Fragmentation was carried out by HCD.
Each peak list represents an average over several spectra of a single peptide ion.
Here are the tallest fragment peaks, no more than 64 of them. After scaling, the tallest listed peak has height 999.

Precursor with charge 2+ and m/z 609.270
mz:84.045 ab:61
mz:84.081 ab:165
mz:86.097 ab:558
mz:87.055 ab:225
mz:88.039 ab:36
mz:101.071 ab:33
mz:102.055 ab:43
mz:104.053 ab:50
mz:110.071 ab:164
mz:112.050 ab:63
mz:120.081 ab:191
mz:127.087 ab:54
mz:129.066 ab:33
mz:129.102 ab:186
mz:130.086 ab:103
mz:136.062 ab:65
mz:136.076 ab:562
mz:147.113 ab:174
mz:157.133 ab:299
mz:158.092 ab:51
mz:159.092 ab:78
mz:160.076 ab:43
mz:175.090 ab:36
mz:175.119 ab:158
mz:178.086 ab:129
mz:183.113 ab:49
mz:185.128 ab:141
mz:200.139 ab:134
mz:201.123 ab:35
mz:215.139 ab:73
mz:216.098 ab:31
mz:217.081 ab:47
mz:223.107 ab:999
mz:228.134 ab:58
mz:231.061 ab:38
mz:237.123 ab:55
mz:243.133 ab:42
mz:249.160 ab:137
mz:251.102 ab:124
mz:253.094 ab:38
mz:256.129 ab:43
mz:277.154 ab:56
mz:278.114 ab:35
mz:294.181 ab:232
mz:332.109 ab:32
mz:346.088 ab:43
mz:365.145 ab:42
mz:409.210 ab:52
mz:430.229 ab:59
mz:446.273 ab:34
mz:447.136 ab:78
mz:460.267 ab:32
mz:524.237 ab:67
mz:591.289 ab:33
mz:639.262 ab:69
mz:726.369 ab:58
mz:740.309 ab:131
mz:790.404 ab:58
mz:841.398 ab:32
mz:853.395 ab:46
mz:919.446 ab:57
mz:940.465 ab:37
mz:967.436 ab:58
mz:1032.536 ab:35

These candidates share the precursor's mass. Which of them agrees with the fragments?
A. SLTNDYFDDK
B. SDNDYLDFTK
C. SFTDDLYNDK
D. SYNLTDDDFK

Candidate D, SYNLTDDDFK. The b and y ions that match come to 4 for A, 1 for B, 1 for C and 10 for D.

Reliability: 0.99
Labelled peaks:
84.081  immonium K-NH3
86.097  immonium L/I
87.055  immonium N
88.039  immonium D
120.081  immonium F
129.102  y1-H2O
130.086  y1-NH3
136.076  immonium Y
147.113  y1
200.139  int. NL-CO
215.139  int. LT
217.081  int. TD
223.107  a2
228.134  int. NL
231.061  int. DD
251.102  b2
277.154  y2-NH3
278.114  int. YN
294.181  y2
332.109  int. TDD
346.088  int. DDD
365.145  b3
409.210  y3
447.136  int. TDDD
524.237  y4
639.262  y5
740.309  y6
853.395  y7
967.436  y8